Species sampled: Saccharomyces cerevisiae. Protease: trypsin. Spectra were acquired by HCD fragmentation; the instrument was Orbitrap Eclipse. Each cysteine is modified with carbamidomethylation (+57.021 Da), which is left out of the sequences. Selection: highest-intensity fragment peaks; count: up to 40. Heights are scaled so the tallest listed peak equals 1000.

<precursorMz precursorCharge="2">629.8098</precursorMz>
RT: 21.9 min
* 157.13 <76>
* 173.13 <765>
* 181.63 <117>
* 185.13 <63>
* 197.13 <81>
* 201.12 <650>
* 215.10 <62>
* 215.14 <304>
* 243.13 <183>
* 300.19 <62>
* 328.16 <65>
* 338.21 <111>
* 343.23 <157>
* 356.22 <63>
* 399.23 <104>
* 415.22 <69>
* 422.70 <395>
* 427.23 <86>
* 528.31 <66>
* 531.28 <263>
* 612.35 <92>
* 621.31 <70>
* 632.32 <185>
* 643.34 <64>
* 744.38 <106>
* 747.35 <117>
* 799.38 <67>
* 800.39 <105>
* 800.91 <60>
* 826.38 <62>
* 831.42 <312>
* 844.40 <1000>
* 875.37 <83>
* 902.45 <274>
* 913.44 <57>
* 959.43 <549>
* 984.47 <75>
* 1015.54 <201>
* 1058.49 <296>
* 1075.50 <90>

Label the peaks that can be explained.
844.40  y8
173.13  a2
201.12  b2
959.43  y9
422.70  y8++
1058.49  y10
531.28  y5
632.32  y6
747.35  y7
415.22  b4
215.10  VD internal
826.38  y8-H2O
300.19  b3

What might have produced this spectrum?
SLVDPDTPDTAK
Conf.: 0.99

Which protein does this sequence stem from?
Beta-glucan synthesis-associated protein KRE6 (KRE6, P32486), residues 305 to 316.